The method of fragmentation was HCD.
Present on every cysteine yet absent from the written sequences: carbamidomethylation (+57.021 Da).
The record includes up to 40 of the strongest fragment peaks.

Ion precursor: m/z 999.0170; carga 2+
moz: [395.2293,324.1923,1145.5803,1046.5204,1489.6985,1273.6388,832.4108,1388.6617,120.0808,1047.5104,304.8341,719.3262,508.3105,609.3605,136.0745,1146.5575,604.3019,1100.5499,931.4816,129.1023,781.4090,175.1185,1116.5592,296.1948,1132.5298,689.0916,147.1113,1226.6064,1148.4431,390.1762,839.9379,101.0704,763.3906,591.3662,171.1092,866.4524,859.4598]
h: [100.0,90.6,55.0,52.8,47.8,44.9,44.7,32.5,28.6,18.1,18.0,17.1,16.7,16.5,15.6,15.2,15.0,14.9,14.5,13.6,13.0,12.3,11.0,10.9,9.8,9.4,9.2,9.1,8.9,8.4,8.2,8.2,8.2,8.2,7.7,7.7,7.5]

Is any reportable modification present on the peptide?
Yes, this peptide carries cyclisation to pyroglutamate on the N-terminus.

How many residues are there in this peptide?
Length: 19 residues.

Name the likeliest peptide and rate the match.
(-17.03)-QLVALTDGAVDVLDNDLSR [high]

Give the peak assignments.
m/z 101.0704: Imm-Q
m/z 175.1185: y1
m/z 296.1948: a3
m/z 324.1923: b3
m/z 395.2293: b4
m/z 508.3105: b5
m/z 604.3019: y5
m/z 609.3605: b6
m/z 719.3262: y6
m/z 763.3906: b8-H2O
m/z 781.4090: b8
m/z 832.4108: y7
m/z 931.4816: y8
m/z 1046.5204: y9
m/z 1145.5803: y10
m/z 1273.6388: y12
m/z 1388.6617: y13
m/z 1489.6985: y14

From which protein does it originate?
Rho GTPase-activating protein 35 (ARHGAP35, Q9NRY4), residues 884 to 902.